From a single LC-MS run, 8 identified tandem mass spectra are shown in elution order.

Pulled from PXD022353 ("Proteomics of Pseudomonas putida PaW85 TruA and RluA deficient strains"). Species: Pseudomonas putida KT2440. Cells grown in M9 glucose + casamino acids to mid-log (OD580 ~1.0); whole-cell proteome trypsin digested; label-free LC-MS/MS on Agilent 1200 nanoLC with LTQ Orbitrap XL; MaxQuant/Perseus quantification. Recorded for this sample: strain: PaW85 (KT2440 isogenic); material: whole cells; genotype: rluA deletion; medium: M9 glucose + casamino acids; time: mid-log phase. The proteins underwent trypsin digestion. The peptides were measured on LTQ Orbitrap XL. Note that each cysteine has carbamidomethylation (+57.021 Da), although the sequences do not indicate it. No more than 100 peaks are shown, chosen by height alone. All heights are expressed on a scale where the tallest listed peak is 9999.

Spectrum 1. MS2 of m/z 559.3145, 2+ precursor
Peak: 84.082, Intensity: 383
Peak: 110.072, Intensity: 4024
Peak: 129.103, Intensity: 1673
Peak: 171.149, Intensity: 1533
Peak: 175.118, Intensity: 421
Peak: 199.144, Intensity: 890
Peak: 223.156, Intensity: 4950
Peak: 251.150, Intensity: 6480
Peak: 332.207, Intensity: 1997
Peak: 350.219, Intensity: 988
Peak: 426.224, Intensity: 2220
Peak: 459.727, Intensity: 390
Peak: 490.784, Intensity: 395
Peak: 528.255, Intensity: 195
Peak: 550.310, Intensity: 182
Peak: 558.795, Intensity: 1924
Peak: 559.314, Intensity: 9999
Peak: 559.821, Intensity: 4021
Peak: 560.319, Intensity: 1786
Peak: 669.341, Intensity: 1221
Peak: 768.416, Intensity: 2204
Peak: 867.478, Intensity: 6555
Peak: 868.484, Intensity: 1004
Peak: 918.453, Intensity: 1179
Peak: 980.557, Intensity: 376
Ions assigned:
y1 +R 175.118
y3 +HN 426.224
y5 +KD 669.341
y6 +V 768.416
y7 +V 867.478
y8 +L 980.557
y8^2 490.784
b2 +HL 251.150
b3 +V 350.219
b3-H2O 332.207
a2 223.156
precursor-H2O^2 550.310
precursor^2 559.314
internal VV-CO 171.149
internal VV 199.144
imm. K-NH3 84.082
imm. H 110.072
precursor^2 isotope 559.821
precursor^2 2nd isotope 560.319
y7 isotope 868.484
Candidate: HLVVKDHNR
Estimated probability: 99%

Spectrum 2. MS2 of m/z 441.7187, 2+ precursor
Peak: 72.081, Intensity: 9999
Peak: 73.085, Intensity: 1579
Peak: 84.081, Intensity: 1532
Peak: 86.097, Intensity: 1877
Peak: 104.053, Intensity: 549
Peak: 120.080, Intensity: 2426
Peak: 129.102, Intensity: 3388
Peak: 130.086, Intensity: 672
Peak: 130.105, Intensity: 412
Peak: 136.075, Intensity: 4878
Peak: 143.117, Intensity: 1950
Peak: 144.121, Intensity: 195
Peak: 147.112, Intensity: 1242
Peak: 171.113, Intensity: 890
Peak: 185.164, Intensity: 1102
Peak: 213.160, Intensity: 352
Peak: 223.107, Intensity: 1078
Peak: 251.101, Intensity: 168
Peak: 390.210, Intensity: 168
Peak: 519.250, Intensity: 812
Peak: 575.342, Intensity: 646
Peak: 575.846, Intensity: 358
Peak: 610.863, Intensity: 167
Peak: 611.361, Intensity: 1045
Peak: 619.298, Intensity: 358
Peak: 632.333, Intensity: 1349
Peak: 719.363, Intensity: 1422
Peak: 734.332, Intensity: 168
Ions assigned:
y3 +QSR 390.210
y4 +E 519.250
y5 +L 632.333
y6 +S 719.363
b2 +YS 251.101
a2 223.107
imm. L/I 86.097
imm. Y 136.075
Candidate: YSLEQSR
Estimated probability: 98%

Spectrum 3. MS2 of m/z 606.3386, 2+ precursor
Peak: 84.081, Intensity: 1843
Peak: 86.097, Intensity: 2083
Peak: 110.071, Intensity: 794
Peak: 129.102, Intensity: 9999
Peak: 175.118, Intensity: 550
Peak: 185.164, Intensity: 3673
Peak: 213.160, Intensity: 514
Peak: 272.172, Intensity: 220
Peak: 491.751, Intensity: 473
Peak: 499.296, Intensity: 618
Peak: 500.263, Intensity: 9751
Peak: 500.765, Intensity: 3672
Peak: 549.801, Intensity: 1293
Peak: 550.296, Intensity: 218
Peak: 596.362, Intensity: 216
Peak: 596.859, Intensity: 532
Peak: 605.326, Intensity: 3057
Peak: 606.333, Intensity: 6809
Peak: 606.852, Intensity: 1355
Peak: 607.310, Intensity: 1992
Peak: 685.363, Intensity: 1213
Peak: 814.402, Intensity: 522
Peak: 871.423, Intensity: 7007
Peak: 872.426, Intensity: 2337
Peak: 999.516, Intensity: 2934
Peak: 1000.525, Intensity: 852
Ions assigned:
y1 +R 175.118
y2 +P 272.172
y4 +NL 499.296
y6 +AD 685.363
y7 +E 814.402
y8 +G 871.423
y9 +K 999.516
y9^2 500.263
y10^2 +V 549.801
b2 +LV 213.160
y9-NH3^2 491.751
a2 185.164
imm. K-NH3 84.081
imm. L/I 86.097
y9^2 isotope 500.765
y8 isotope 872.426
y9 isotope 1000.525
Candidate: LVKGEADNLPR
Estimated probability: 99%

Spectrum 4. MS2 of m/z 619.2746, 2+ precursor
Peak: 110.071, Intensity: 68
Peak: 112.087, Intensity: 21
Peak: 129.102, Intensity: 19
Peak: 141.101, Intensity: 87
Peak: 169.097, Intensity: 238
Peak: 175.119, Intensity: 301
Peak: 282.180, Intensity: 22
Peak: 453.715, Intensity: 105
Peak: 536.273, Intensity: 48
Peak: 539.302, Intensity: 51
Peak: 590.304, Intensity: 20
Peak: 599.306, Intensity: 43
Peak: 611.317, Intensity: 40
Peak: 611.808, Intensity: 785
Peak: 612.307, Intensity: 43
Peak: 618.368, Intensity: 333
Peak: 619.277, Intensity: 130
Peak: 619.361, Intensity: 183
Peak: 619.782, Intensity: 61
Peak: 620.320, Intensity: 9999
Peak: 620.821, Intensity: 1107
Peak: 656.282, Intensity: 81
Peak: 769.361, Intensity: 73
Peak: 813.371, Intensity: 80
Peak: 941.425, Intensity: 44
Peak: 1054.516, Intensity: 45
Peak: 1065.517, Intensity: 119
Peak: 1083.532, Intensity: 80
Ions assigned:
y1 +R 175.119
y5 656.282
y6 +I 769.361
y7^2 +H 453.715
precursor^2 619.277
imm. H 110.071
imm. R-NH3 112.087
precursor^2 isotope 619.782
Candidate: MAEHICASYR
Estimated probability: 90%

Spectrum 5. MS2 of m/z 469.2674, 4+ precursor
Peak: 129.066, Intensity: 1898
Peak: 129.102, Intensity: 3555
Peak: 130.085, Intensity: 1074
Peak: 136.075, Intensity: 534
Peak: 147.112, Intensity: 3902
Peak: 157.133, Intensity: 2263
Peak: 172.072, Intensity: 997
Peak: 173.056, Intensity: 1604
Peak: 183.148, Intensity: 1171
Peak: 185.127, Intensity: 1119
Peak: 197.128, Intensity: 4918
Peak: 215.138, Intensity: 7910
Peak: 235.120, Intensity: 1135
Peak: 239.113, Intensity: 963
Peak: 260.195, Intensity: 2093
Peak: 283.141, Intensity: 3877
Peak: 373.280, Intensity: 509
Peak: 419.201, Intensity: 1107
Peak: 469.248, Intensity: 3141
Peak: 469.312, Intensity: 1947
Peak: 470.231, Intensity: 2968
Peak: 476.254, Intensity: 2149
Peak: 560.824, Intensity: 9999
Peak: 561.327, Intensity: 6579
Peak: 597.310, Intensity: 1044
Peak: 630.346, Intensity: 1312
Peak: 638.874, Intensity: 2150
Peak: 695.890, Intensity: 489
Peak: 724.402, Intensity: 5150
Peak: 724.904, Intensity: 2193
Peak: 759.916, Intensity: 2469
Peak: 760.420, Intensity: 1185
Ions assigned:
y1 +K 147.112
y2 +L 260.195
y3 +L 373.280
y10^2 560.824
y12^2 +GV 638.874
y13^2 +N 695.890
y14^2 +G 724.402
y15^2 +A 759.916
y1-H2O 129.102
y1-NH3 130.085
a2 215.138
internal AG 129.066
internal IA-CO 157.133
internal GN 172.072
internal IA 185.127
y10^2 isotope 561.327
y14^2 isotope 724.904
y15^2 isotope 760.420
Candidate: EIIAGNGVGPNKDHVLLK
Estimated probability: 90%

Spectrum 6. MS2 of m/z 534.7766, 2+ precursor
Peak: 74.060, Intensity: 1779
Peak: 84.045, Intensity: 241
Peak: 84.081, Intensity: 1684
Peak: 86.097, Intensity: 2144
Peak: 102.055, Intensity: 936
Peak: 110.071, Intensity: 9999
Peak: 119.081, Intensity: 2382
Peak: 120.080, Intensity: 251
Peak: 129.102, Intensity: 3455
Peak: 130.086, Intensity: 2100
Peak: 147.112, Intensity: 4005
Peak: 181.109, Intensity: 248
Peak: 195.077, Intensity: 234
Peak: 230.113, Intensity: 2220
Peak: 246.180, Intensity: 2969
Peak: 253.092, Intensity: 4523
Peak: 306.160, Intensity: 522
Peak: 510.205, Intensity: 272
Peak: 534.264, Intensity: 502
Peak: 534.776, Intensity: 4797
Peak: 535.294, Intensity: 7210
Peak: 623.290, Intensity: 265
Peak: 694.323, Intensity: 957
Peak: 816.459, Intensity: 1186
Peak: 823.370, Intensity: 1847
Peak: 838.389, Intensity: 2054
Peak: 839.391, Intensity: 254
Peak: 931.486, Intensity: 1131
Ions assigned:
y1 +K 147.112
y2 +V 246.180
y7 816.459
y8 +D 931.486
b2 +HD 253.092
b4 +WA 510.205
b5 +L 623.290
b6 +A 694.323
b7 +E 823.370
y1-H2O 129.102
y1-NH3 130.086
precursor^2 534.776
imm. E-H2O 84.045
imm. K-NH3 84.081
imm. L/I 86.097
imm. E 102.055
imm. H 110.071
Candidate: HDWALAEVK
Estimated probability: 99%

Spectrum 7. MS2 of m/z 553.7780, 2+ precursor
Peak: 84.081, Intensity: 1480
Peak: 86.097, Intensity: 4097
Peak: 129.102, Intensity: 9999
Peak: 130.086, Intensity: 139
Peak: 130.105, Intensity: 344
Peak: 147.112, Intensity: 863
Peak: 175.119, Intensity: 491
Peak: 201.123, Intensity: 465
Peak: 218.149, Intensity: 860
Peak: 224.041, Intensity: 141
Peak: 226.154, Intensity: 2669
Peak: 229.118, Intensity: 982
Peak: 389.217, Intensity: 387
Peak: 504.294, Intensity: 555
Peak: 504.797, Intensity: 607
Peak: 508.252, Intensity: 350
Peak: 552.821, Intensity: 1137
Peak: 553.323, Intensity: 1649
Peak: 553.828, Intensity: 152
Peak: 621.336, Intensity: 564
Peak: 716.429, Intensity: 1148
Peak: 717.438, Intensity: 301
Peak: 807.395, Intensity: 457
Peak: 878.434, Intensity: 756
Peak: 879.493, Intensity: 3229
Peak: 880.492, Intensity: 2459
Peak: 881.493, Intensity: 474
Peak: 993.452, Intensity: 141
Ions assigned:
y1 +R 175.119
y4 +AFD 508.252
y5 +I 621.336
y7 +GE 807.395
y8 +A 878.434
y9 +D 993.452
b2 +LD 229.118
a2 201.123
imm. L/I 86.097
Candidate: LDAGEIAFDR
Estimated probability: 99%

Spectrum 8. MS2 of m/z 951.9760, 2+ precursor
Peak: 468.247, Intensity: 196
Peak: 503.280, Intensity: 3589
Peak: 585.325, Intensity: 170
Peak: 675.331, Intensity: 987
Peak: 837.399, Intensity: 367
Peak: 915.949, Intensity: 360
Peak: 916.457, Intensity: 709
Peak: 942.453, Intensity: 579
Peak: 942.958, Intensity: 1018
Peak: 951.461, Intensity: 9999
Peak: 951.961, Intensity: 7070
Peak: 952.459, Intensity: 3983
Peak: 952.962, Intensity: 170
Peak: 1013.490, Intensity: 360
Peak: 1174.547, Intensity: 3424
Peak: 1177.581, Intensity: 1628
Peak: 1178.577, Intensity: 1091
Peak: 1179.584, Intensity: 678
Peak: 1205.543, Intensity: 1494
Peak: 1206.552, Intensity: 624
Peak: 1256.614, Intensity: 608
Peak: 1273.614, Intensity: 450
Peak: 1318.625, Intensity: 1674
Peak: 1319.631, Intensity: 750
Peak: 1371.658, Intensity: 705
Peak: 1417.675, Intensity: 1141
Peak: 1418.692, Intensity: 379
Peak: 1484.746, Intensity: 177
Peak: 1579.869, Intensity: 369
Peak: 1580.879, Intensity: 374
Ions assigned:
y5 503.280
y7 +GD 675.331
y9 +QI 916.457
y11 +CE 1205.543
y12 +I 1318.625
y13 +V 1417.675
b6 585.325
b5-H2O 468.247
precursor-H2O^2 942.958
y11 isotope 1206.552
y12 isotope 1319.631
Candidate: LGESVVICEQIGDPATSK
Estimated probability: 90%